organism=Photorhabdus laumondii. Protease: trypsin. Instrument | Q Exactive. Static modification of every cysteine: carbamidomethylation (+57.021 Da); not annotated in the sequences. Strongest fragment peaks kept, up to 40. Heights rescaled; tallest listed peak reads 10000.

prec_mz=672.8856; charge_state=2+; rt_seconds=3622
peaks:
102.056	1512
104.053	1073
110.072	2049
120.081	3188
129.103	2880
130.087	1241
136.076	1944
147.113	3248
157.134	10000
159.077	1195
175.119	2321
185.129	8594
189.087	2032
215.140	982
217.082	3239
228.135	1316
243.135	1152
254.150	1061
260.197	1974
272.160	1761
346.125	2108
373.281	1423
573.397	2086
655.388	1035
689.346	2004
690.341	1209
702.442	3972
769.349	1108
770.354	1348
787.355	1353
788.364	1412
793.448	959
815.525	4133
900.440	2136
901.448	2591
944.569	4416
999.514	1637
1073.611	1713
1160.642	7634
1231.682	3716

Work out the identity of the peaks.
y1 at 147.11 | y2 at 260.20 | y3 at 373.28 | y5 at 573.40 | y6 at 702.44 | y7 at 815.53 | y8 at 944.57 | y9 at 1073.61 | y10 at 1160.64 | y11 at 1231.68 | b2 at 185.13 | b3 at 272.16 | y1-H2O at 129.10 | y1-NH3 at 130.09 | b3-H2O at 254.15 | a2 at 157.13 | internal-AS at 159.08 | internal-SE-CO at 189.09 | internal-EI-CO at 215.14 | internal-SE at 217.08 | internal-EI at 243.14 | internal-SEE at 346.13 | E immonium at 102.06

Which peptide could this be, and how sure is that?
1. IASEEIESLLLK, 0.99

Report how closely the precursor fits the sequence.
m/z calculated: 672.8847. Resulting error: +1.4 ppm.

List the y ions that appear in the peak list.
y1, y2, y3, y5, y6, y7, y8, y9, y10 and y11.